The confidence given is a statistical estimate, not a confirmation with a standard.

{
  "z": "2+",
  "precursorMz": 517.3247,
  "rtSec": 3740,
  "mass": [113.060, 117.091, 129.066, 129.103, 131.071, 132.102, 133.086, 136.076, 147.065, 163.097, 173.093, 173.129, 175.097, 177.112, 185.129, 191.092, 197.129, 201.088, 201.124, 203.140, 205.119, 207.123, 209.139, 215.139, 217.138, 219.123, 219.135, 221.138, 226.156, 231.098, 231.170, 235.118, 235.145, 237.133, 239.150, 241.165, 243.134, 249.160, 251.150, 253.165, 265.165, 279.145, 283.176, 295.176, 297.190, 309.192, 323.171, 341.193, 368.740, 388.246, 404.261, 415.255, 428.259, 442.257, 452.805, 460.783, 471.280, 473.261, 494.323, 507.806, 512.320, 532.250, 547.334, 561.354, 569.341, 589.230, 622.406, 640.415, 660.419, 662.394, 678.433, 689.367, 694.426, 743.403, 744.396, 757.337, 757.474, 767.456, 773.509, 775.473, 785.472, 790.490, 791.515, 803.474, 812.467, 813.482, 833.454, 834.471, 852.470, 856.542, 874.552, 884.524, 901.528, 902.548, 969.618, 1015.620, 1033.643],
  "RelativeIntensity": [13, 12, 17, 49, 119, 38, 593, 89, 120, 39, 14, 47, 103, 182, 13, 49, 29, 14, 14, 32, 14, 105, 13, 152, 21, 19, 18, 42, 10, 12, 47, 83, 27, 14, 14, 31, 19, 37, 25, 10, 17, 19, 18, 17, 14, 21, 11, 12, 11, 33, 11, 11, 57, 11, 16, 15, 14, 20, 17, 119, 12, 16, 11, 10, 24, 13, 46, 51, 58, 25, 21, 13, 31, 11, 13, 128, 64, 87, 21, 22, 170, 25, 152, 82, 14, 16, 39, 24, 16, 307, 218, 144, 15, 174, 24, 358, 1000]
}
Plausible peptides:
  EIIRKYVL (prob. 70%)
  ELLRKYVL (prob. 30%)
Mass alone cannot separate the I and L versions.
Measured neutral mass: 1032.635 Da
Identified fragments for the leading candidate: 132.10 = y1; 231.17 = y2; 678.43 = y5; 791.52 = y6; 452.81 = y7²⁺; 243.13 = b2; 512.32 = b4; 640.42 = b5; 803.47 = b6; 902.55 = b7; 622.41 = b5-H2O; 785.47 = b6-H2O; 215.14 = a2; 874.55 = a7; 1033.64 = precursor; 136.08 = imm. Y

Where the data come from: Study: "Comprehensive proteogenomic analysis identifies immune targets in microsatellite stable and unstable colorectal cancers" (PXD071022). The analysed material came from Homo sapiens. A protease was not used on the sample before the peptides were measured. Run on Orbitrap Ascend.